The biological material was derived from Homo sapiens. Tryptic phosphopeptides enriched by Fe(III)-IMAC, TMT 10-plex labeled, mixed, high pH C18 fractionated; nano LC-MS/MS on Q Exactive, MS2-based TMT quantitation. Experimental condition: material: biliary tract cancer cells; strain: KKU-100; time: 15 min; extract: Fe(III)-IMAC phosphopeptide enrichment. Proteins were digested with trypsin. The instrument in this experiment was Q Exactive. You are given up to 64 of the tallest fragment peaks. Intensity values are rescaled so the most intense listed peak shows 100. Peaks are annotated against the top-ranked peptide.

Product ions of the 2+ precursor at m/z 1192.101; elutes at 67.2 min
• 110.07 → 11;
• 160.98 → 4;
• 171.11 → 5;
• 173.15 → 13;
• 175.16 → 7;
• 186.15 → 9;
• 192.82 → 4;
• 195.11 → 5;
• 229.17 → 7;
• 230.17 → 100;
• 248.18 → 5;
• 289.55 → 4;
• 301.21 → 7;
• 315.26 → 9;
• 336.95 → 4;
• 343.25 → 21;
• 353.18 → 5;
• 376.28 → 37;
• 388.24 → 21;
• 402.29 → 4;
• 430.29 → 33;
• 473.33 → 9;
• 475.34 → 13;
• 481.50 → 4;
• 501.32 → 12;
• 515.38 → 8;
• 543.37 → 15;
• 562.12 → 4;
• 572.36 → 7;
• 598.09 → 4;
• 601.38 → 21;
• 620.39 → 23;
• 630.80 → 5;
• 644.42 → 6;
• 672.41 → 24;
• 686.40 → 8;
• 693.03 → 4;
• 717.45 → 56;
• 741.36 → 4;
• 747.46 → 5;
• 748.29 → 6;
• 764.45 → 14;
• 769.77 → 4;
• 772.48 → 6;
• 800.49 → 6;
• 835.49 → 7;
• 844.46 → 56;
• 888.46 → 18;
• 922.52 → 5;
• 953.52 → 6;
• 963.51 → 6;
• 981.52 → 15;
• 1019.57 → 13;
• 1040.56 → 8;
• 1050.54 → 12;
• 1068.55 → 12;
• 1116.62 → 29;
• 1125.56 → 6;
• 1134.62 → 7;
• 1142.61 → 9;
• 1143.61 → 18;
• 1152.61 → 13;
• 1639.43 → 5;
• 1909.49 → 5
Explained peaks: 110.07 (H immonium) | 195.11 (int. PP) | 230.17 (intact tag) | 315.26 (a1) | 343.25 (b1) | 353.18 (int. PPSA) | 376.28 (y1) | 402.29 (a2) | 430.29 (b2) | 475.34 (y2) | 515.38 (a3) | 543.37 (b3) | 601.38 (y4-H3PO4) | 644.42 (a4) | 672.41 (b4) | 764.45 (y5-H3PO4) | 835.49 (y6-H3PO4) | 844.46 (b6) | 922.52 (y7-H3PO4) | 953.52 (a7) | 963.51 (b7-H2O) | 981.52 (b7) | 1019.57 (y8-H3PO4) | 1040.56 (a8) | 1050.54 (b8-H2O) | 1068.55 (b8) | 1116.62 (y9-H3PO4)
Match: [TMT6plex]-LSLEGDHSTPPSAYGS[Phospho]VK[TMT6plex]
Probability: 0.99
Molecular formula: C96[13C]8H166N23[15N]2O36P | Cleavages seen: 9 of 17 | Observed mass: 2382.187 Da